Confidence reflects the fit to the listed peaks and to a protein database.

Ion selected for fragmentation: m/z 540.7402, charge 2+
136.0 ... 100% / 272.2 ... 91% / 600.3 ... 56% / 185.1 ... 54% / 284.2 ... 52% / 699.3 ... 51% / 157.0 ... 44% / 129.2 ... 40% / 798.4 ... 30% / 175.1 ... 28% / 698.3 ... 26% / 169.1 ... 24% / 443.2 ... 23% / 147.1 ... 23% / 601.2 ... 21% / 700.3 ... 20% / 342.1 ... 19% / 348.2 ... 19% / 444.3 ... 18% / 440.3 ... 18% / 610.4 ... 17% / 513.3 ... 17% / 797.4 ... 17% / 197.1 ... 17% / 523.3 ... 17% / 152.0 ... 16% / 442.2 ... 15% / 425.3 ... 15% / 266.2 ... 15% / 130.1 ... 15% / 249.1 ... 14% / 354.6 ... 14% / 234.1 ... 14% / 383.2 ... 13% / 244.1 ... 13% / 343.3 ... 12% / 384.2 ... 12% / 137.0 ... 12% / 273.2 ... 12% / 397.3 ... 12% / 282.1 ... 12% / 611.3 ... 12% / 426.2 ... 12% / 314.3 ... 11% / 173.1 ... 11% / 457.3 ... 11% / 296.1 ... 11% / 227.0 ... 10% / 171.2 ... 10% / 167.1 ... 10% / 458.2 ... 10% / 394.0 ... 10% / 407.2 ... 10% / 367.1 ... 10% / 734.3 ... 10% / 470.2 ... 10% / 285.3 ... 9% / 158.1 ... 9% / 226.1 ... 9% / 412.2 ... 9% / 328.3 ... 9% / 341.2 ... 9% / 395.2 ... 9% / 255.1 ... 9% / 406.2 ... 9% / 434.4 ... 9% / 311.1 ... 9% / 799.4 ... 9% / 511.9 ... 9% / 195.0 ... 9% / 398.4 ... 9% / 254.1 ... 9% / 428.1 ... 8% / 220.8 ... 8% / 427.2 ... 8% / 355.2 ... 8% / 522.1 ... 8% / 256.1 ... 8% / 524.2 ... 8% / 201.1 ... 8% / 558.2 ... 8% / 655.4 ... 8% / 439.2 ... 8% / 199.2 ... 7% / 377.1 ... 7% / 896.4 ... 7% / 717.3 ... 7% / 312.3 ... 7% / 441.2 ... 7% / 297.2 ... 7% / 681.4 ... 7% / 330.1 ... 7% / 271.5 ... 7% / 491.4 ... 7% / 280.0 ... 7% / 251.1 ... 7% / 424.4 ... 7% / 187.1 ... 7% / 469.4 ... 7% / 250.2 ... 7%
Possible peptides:
#1 SPVVSGDS(ph)PR 99%
Calculated mass: 1079.4649 Da; Protein: Lateral signaling target protein 2 homolog (Zfyve28, Q6ZPK7); Residues: 679-688; Organism: Mus musculus; Precursor neutral mass: 1079.466 Da
Assignments: 175.1 -> y1 +R, 272.2 -> y2 +P, 439.2 -> y3 +S(ph), 698.3 -> y6 +SGD, 797.4 -> y7 +V, 896.4 -> y8 +V, 185.1 -> b2 +SP, 284.2 -> b3 +V, 383.2 -> b4 +V, 470.2 -> b5 +S, 341.2 -> y3-H3PO4, 513.3 -> y5-H3PO4, 600.3 -> y6-H3PO4, 699.3 -> y7-H3PO4, 798.4 -> y8-H3PO4, 167.1 -> b2-H2O, 266.2 -> b3-H2O, 157.0 -> a2, 355.2 -> a4, 601.2 -> y6-H3PO4 13C, 700.3 -> y7-H3PO4 13C, 799.4 -> y8-H3PO4 13C

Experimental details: Taxon: Mus musculus. Source instrument: Orbitrap Fusion Lumos. Expect fragment mass errors of up to 0.5 m/z.